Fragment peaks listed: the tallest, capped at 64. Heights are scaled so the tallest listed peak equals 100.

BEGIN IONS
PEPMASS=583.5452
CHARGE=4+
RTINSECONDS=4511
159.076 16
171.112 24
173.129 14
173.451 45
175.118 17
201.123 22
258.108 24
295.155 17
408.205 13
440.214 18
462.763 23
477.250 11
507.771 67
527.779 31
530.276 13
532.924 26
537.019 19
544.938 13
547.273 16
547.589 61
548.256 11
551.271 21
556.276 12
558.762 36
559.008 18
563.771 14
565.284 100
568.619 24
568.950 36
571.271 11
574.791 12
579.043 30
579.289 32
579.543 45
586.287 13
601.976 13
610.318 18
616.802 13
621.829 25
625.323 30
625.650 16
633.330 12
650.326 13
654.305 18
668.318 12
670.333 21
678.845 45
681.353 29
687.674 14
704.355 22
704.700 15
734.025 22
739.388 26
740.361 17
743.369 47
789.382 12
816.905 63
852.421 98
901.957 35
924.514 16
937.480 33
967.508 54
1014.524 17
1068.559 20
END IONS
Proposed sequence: LGTGEAVAFENIDKAPEERER (confidence 0.99)
Molecular formula: C99H159N29O36
Monoisotopic mass: 2330.1503 Da
Precursor error: +0.6 ppm
Backbone bonds with an ion: 13 of 20
Precursor neutral mass: 2330.152 Da
Marked peaks:
int. GT	159.076
b2	171.112
y1	175.118
int. GEA	258.108
y4++	295.155
y6++	408.205
b5-H2O	440.214
y8++	507.771
y13+++	544.938
y9-H2O++	556.276
y9++	565.284
y14+++	568.619
y14+++ 13C	568.950
p-H2O++++	579.043
p-NH3++++	579.289
p-NH3++++ 13C	579.543
b7-H2O	610.318
y10++	621.829
y16+++	625.323
y11-NH3++	670.333
y11++	678.845
b8-H2O	681.353
y12++	743.369
y13++	816.905
y14++	852.421
y15++	901.957
y16++	937.480
y8	1014.524

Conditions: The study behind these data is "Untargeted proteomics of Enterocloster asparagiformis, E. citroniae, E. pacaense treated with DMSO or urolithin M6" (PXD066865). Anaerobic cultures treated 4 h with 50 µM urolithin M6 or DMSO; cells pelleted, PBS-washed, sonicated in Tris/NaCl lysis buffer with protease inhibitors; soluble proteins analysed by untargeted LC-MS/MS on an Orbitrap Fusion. Recorded for this sample: material: cell lysate; treatment: vehicle (DMSO); time: 4 h. Protease used: trypsin. The instrument in this experiment was Orbitrap Fusion.